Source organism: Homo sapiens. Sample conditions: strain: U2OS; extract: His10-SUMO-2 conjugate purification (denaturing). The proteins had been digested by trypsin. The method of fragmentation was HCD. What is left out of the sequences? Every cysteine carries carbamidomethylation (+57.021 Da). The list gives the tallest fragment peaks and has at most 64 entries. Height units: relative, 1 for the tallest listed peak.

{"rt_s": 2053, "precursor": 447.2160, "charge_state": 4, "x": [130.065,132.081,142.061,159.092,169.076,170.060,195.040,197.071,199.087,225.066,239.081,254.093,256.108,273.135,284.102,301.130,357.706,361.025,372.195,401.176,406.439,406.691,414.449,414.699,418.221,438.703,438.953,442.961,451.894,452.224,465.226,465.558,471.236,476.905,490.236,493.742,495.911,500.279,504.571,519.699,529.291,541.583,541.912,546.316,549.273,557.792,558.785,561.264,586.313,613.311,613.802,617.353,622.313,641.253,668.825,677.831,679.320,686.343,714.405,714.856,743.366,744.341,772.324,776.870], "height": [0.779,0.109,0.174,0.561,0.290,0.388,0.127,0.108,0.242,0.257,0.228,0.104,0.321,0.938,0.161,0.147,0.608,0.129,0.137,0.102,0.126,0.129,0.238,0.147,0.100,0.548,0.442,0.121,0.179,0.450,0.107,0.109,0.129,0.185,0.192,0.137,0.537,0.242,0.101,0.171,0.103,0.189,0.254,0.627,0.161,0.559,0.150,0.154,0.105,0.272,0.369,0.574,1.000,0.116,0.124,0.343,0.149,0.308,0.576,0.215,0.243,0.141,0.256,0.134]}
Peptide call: NWGGQEDREPAGRWK [99%]
Molecular formula: C77H112N26O24
Monoisotopic mass: 1784.8343 Da
From protein: Pre-B-cell leukemia transcription factor-interacting protein 1 (PBXIP1, Q96AQ6)
Protein positions: 504-518
Protein's organism: Homo sapiens
Neutral mass: 1784.835 Da
Identified fragments:
y10++	622.313
a2	273.135
y4	546.316
y6++	357.706
y6	714.405
y5	617.353
imm(W)	159.092
y9++	557.792
y13+++	495.911
y10-NH3++	613.802
y11-NH3++	677.831
y11++	686.343
y10-H2O++	613.311
y13++	743.366
y8++	500.279
y12++	714.856
y12+++	476.905
b2-NH3	284.102
y9-NH3++	549.273
b2	301.130
y9+++	372.195
p-NH3++++	442.961
y4-NH3	529.291
internal EDR	401.176